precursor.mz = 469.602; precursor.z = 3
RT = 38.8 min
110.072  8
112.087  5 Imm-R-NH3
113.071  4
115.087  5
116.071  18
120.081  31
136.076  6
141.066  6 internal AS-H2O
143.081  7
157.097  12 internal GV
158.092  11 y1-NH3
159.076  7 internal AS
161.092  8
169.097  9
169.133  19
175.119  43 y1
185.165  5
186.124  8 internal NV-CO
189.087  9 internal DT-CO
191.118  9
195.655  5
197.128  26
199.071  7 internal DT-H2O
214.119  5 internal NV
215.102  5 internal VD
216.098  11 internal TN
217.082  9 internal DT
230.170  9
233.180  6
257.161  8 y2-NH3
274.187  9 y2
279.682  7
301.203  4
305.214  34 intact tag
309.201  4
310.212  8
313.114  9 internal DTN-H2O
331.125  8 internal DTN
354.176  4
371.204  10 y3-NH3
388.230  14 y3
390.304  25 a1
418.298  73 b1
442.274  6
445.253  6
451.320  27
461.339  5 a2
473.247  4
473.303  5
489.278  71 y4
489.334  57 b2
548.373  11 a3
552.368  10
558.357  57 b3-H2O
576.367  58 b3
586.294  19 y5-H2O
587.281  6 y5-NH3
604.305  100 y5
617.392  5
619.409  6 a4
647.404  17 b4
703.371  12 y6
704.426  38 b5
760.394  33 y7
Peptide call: (tmtpro)-LASAGVDTNVR
Confidence in the match: 0.99
Also possible: none found
Modified residues: a TMTpro tag on the N-terminus
Calculated monoisotopic mass: 1405.7850 Da
Explained intensity: 75%
Bonds covered: 10 of 10
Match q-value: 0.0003
Protein match: Chromatin assembly factor 1 subunit B (CHAF1B, Q13112)
Precursor neutral mass: 1405.784 Da

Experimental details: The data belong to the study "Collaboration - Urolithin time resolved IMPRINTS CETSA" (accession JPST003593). The sample is from Homo sapiens. Time-resolved IMPRINTS-CETSA was used to profile changes in protein thermal stability and abundance in HEK293 cells treated with urolithin. Cells from three biological replicates treated with DMSO or urolithin for 30 min, 2 h, 6 h and 12 h were heated and multiplexed with TMT16 labels, and each multiplex was fractionated before LC-MS. Experimental condition: strain: HEK293; material: cells; fraction: 8. Digestion: trypsin. Peptides were fragmented with HCD and the spectra were recorded on Q Exactive.